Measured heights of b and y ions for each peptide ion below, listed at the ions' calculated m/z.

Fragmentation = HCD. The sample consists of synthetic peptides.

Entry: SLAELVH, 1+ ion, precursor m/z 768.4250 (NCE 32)
156.077(100.0) <y1+>;
201.123(19.0) <b2+>;
255.145(62.0) <y2+>;
272.160(28.0) <b3+>;
368.229(16.0) <y3+>;
401.203(78.0) <b4+>;
497.272(8.0) <y4+>;
514.287(46.0) <b5+>;
568.309(11.0) <y5+>;
613.356(10.0) <b6+>

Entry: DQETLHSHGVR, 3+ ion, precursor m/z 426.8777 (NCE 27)
175.119(6.0) <y1+>;
234.638(4.0) <y4++>;
244.093(33.0) <b2+>;
274.187(1.0) <y2+>;
278.154(12.0) <y5++>;
331.209(17.0) <y3+>;
346.683(50.0) <y6++>;
373.135(4.0) <b3+>;
403.225(26.0) <y7++>;
453.749(56.0) <y8++>;
468.268(17.0) <y4+>;
518.270(100.0) <y9++>;
555.300(43.0) <y5+>;
582.299(2.0) <y10++>;
692.359(19.0) <y6+>;
805.443(3.0) <y7+>

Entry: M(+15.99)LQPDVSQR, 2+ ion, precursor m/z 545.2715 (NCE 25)
261.127(19.0) <b2+>;
351.182(2.0) <y6++>;
389.185(43.0) <b3+>;
390.210(8.0) <y3+>;
415.212(3.0) <y7++>;
489.278(6.0) <y4+>;
604.305(2.0) <y5+>;
700.333(1.0) <b6+>;
701.358(100.0) <y6+>;
829.416(24.0) <y7+>;
942.500(3.0) <y8+>

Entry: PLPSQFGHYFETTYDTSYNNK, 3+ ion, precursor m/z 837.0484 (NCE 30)
147.113(7.9) <y1+>;
211.144(100.0) <b2+>;
261.156(30.3) <y2+>;
313.151(23.7) <y5++>;
375.199(42.1) <y3+>;
432.722(6.6) <b8++>;
514.253(2.6) <b9++>;
538.262(29.0) <y4+>;
625.294(36.8) <y5+>;
652.309(6.6) <b11++>;
726.342(52.6) <y6+>;
823.354(5.3) <y13++>;
841.369(50.0) <y7+>;
864.436(7.9) <b8+>;
891.884(5.3) <y14++>;
920.395(3.9) <y15++>;
993.929(6.6) <y16++>;
1004.432(40.8) <y8+>;
1027.500(3.9) <b9+>;
1057.958(3.9) <y17++>;
1101.474(13.2) <y18++>;
1105.480(25.0) <y9+>;
1150.000(88.1) <y19++>;
1206.527(31.6) <y10+>;
1303.611(2.6) <b11+>;
1335.570(17.1) <y11+>;
1482.638(18.4) <y12+>;
1645.702(7.9) <y13+>;
1782.761(2.6) <y14+>;
1783.796(1.3) <b15+>;
1839.782(2.6) <y15+>

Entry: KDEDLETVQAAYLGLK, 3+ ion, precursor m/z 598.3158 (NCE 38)
147.113(46.0) <y1+>;
159.113(1.0) <y3++>;
244.129(21.0) <b2+>;
260.197(23.0) <y2+>;
297.186(1.0) <y5++>;
317.218(100.0) <y3+>;
332.705(2.0) <y6++>;
365.666(2.0) <b6++>;
373.172(21.0) <b3+>;
416.190(14.0) <b7++>;
430.302(72.0) <y4+>;
488.199(49.0) <b4+>;
565.272(4.0) <b10++>;
593.366(50.0) <y5+>;
601.283(55.0) <b5+>;
664.403(59.0) <y6+>;
730.325(50.0) <b6+>;
735.440(78.0) <y7+>;
831.373(50.0) <b7+>;
863.499(45.0) <y8+>;
930.441(16.0) <b8+>;
962.567(5.0) <y9+>;
1058.500(2.0) <b9+>;
1063.615(2.0) <y10+>

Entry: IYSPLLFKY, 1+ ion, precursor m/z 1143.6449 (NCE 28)
277.155(5.0) <b2+>;
310.176(26.0) <y2+>;
364.187(14.0) <b3+>;
457.245(31.0) <y3+>;
461.239(19.0) <b4+>;
570.329(35.0) <y4+>;
574.324(69.0) <b5+>;
687.408(73.0) <b6+>;
780.465(100.0) <y6+>;
834.476(58.0) <b7+>;
867.497(50.0) <y7+>;
962.571(16.0) <b8+>;
1030.561(8.0) <y8+>

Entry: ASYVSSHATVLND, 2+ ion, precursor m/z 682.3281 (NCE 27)
134.045(17.0) <y1+>;
159.076(9.0) <b2+>;
248.088(97.0) <y2+>;
322.140(15.0) <b3+>;
361.172(36.0) <y3+>;
421.208(13.0) <b4+>;
452.712(12.0) <b9++>;
803.368(14.0) <b8+>;
904.416(48.0) <b9+>;
943.448(19.0) <y9+>;
1003.484(100.0) <b10+>;
1116.568(84.0) <b11+>

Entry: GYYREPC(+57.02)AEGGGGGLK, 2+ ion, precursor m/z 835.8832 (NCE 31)
147.113(100.0) <y1+>;
260.197(18.0) <y2+>;
317.218(22.0) <y3+>;
374.240(31.0) <y4+>;
431.261(18.0) <y5+>;
488.283(14.0) <y6+>;
540.257(30.0) <b4+>;
545.304(59.0) <y7+>;
644.309(12.0) <y13++>;
669.299(51.0) <b5+>;
674.347(23.0) <y8+>;
677.778(13.0) <b13++>;
706.288(12.0) <b14++>;
725.841(22.0) <y14++>;
745.384(16.0) <y9+>;
762.830(10.0) <b15++>;
807.372(11.0) <y15++>;
905.415(13.0) <y10+>;
926.383(13.0) <b7+>;
997.420(34.0) <b8+>;
1002.467(84.0) <y11+>;
1126.462(67.0) <b9+>;
1131.510(20.0) <y12+>;
1183.484(19.0) <b10+>;
1297.527(13.0) <b12+>;
1354.548(26.0) <b13+>;
1411.570(86.0) <b14+>;
1524.654(40.0) <b15+>

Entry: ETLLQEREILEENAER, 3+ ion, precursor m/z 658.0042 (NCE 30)
175.119(19.0) <y1+>;
231.098(14.0) <b2+>;
304.162(6.0) <y2+>;
344.182(9.0) <b3+>;
375.199(6.0) <y3+>;
430.709(2.0) <y7++>;
457.266(2.0) <b4+>;
489.242(28.0) <y4+>;
618.284(41.0) <y5+>;
629.823(16.0) <y10++>;
694.344(42.0) <y11++>;
747.327(61.0) <y6+>;
758.374(100.0) <y12++>;
814.916(86.0) <y13++>;
860.411(47.0) <y7+>;
871.458(73.0) <y14++>;
921.981(8.0) <y15++>;
973.495(5.0) <y8+>;
999.511(13.0) <b8+>;
1112.595(8.0) <b9+>;
1225.679(2.0) <b10+>